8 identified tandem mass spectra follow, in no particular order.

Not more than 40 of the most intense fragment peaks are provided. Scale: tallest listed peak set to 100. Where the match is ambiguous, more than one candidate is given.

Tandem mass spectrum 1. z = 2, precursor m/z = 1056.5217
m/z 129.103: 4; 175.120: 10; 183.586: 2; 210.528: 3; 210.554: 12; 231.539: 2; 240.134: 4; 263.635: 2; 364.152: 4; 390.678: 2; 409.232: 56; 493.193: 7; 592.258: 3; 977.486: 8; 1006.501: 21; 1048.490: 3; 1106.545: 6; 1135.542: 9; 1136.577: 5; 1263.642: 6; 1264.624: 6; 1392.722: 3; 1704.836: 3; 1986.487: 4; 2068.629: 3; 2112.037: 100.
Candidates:
1. AYEEVEKKEPIANSDPHR - 90%
Formula: C91H142N26O32
Backbone bonds with an ion: 8 of 17
Fragment annotation:
175.12	y1
364.15	b3
409.23	y3
493.19	b4
592.26	b5
977.49	b8
1006.50	y9
1106.55	b9
1135.54	y10
1263.64	y11
2112.04	precursor

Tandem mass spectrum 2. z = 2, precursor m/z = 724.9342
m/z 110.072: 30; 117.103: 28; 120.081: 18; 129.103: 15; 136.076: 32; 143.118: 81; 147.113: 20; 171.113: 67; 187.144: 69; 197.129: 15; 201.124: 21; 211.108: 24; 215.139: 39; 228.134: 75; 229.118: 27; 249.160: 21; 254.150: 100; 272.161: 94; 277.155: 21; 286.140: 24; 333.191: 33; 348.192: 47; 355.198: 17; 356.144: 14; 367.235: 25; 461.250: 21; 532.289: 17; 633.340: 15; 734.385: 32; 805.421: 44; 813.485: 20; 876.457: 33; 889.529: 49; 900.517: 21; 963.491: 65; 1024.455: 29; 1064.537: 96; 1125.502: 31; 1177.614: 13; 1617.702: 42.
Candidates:
1. IYALVPLNHPLAK - 90%
Formula: C70H113N17O16
Backbone bonds with an ion: 4 of 12
Fragment annotation:
110.07	imm(H)
129.10	y1-18
136.08	imm(Y)
147.11	y1
201.12	y2-17
249.16	a2
277.16	b2
348.19	b3
889.53	y8

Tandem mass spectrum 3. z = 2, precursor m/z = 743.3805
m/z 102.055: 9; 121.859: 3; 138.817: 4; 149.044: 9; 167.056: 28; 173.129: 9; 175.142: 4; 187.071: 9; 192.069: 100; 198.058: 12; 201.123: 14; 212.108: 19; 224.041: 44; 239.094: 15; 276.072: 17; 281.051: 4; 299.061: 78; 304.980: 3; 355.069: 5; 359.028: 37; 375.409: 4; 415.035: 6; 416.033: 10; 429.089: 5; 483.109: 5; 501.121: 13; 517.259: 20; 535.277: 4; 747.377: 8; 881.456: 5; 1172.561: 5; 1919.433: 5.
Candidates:
1. SILGSM[Oxidation]TVEEIYK - 90%
Formula: C65H108N14O23S
Backbone bonds with an ion: 3 of 12
Fragment annotation:
102.06	imm(E)
173.13	a2
201.12	b2
535.28	y4-17
881.46	y7
1172.56	y10

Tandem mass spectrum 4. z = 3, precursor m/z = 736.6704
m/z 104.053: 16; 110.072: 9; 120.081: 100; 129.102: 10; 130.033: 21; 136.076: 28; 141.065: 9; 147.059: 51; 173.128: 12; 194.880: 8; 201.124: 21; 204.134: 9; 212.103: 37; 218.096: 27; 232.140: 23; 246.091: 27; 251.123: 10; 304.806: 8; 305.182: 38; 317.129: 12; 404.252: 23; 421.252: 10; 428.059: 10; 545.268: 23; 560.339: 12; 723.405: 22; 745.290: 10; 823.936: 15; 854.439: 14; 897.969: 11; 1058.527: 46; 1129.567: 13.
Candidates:
1. AC[+71.0371]AMDISAAC[+71.0371]AGFMYGVVTGK - 90%
Fragment annotation:
104.05	imm(M)
120.08	imm(F)
129.10	y1-18
136.08	imm(Y)
173.13	int(IS-28)
201.12	int(IS)
204.13	y2
218.10	a2
246.09	b2
305.18	y3
317.13	b3
404.25	y4
560.34	y6
723.41	y7
745.29	b7-18
854.44	y8
1058.53	y10
1129.57	y11

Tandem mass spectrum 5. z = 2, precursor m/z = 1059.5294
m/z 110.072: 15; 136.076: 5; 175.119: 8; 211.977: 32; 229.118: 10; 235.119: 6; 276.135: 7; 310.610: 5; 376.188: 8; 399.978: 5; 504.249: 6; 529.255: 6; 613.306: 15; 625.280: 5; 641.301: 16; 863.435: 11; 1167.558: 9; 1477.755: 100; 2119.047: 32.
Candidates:
1. DLFQHPTIEELTQYVER - 90%
Formula: C95H144N24O31
Backbone bonds with an ion: 5 of 16
Fragment annotation:
110.07	imm(H)
136.08	imm(Y)
175.12	y1
229.12	b2
235.12	int(HP)
276.14	int(FQ)
376.19	b3
504.25	b4
613.31	a5
641.30	b5
863.44	y14-17^2
1477.76	y12

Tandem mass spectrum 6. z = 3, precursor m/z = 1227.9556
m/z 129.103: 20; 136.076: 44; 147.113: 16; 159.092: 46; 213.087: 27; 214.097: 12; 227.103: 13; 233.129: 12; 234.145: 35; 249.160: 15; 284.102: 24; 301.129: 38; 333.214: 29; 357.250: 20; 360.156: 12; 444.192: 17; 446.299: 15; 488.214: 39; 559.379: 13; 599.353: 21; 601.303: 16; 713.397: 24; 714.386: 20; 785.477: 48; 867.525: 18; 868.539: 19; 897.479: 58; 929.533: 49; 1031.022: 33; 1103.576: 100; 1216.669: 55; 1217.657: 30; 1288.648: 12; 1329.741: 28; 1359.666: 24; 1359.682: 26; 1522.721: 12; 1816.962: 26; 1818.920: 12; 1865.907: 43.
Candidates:
1. TLREVNPSPYMAYLETPDFQIIC[+71.0371]GSPELLVSK - 90%
Fragment annotation:
129.10	y1-18
136.08	imm(Y)
147.11	y1
213.09	int(PD)
227.10	int(PE)
234.15	y2
333.21	y3
360.16	int(PDF)
446.30	y4
488.21	int(PDFQ)
559.38	y5
599.35	b5
601.30	int(PDFQI)
713.40	b6
714.39	int(PDFQII)
785.48	y7
897.48	b8
929.53	y9
1103.58	y10
1216.67	y11
1288.65	b11
1329.74	y12
1359.67	b12
1522.72	b13
1816.96	y16
1865.91	b16

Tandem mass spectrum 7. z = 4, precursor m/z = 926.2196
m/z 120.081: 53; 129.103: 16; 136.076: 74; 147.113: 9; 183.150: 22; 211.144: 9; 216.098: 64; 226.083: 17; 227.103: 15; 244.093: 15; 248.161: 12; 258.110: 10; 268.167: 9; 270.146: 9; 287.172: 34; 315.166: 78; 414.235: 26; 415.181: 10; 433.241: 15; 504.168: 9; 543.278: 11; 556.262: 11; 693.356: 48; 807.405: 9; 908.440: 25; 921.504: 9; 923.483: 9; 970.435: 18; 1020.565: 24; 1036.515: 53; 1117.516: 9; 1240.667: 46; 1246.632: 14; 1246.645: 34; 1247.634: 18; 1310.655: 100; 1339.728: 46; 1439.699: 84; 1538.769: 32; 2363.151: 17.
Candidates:
1. KIVFSSSATVYGVPETSPITEDFPLGATNPYGQTK - 90%
Formula: C168H257N39O55
Backbone bonds with an ion: 12 of 34
Fragment annotation:
120.08	imm(F)
129.10	y1-18
136.08	imm(Y)
147.11	y1
183.15	int(PI-28)
211.14	int(PI)
216.10	int(TN)
227.10	int(PE)
248.16	y2
268.17	int(PLG)
415.18	int(PETS)
433.24	y4
556.26	int(PITED)
693.36	y6
807.41	y7
908.44	y8
921.50	b9
1020.57	b10
1036.52	y10
1240.67	b12
1246.65	y12
1339.73	b13
2363.15	y22

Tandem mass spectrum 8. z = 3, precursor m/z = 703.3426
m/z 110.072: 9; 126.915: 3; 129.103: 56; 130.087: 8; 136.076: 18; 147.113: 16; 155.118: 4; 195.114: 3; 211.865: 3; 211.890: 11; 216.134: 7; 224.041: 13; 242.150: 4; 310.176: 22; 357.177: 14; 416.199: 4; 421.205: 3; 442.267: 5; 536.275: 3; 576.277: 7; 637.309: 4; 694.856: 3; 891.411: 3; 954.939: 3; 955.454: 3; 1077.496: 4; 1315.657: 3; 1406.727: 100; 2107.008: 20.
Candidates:
1. KAQEEADRVLTDDTPEYK - 90%
Formula: C89H142N24O35
Backbone bonds with an ion: 5 of 17
Fragment annotation:
129.10	y1-18
130.09	y1-17
136.08	imm(Y)
147.11	y1
310.18	y2
421.21	y3-18
536.28	y4
637.31	y5
891.41	b16-17^2
954.94	y16^2

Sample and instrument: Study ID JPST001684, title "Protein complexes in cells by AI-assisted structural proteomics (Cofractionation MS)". Sample source (organism): Bacillus subtilis subsp. subtilis str. 168. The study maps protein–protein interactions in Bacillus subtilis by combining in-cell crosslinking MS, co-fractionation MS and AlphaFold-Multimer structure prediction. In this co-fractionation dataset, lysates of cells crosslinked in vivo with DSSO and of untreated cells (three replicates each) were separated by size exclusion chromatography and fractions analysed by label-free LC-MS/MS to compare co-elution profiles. Enzyme used for proteolysis: trypsin. For these measurements the instrument was Q Exactive.